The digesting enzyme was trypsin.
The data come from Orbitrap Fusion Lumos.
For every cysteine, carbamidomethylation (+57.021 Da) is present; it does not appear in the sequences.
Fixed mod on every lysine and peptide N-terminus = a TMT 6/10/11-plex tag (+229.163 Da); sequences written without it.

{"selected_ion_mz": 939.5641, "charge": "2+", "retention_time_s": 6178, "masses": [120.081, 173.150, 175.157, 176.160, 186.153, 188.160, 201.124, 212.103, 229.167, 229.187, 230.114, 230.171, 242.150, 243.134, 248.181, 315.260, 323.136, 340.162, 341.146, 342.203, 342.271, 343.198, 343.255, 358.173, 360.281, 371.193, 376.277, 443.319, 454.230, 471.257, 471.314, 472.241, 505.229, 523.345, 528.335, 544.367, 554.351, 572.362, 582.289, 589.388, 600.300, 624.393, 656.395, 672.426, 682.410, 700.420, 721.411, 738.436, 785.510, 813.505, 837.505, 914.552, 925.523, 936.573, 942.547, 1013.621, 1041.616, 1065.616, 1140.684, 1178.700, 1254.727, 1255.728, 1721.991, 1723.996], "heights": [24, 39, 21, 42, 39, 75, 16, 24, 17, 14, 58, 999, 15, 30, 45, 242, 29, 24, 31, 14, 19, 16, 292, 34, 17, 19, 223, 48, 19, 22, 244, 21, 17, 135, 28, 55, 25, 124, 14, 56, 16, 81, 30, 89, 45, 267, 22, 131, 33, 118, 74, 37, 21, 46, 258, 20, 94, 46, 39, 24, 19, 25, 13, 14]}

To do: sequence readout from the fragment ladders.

The 2+ precursor ion, m/z 939.5641, has neutral mass 1877.114 Da.

From a start of water plus a proton (19.018), the y ions read from the C-terminal end:
y1 376.277: +357.259 = K(+229.16)
y2 523.345: +147.068 = F
y3 624.393: +101.048 = T
y4 738.436: +114.043 = N
y5 837.505: +99.069 = V
y6 936.573: +99.068 = V
y7 1065.616: +129.043 = E
y8 1178.700: +113.084 = L/I
Mass difference, last y ion to MH+: 699.42 = unidentified residues

b-ion series, N-terminus onward, starting at 1.007 (a proton):
b1 343.255: +342.248 = L/I with the terminal +229.16
b2 471.314: +128.059 = Q
b3 572.362: +101.048 = T
b4 700.420: +128.058 = Q
b5 813.505: +113.085 = L/I
b6 942.547: +129.042 = E
b7 1041.616: +99.069 = V
b8 1140.684: +99.068 = V
b9 1254.727: +114.043 = N
Remainder from the last b ion to MH+ minus water: 605.38 = unidentified residues

The match is IQTQIEVVNTFK (calculated mass 1877.103 Da). Telling L from I takes more than these masses.

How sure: very high
Assigned peaks:
230.171 cleaved tag
343.255 b1
700.420 b4
942.547 b6
471.314 b2
315.260 a1
376.277 y1
523.345 y2
738.436 y4
572.362 b3
813.505 b5
1041.616 b7
672.426 a4
624.393 y3
837.505 y5
230.114 QT internal
544.367 a3
443.319 a2
1065.616 y7
936.573 y6
682.410 b4-H2O
1140.684 b8
914.552 a6
358.173 QTQ internal
785.510 a5
243.134 IE internal
1255.728 b9 13C
554.351 b3-H2O
340.162 QTQ-H2O internal
212.103 QT-H2O internal
120.081 F immonium
1178.700 y8
471.257 QTQI internal
721.411 y4-NH3
925.523 b6-NH3
472.241 TQIE internal
1013.621 a7
371.193 QIE internal
1254.727 b9
343.198 TQI internal
242.150 QI internal
342.203 IEV internal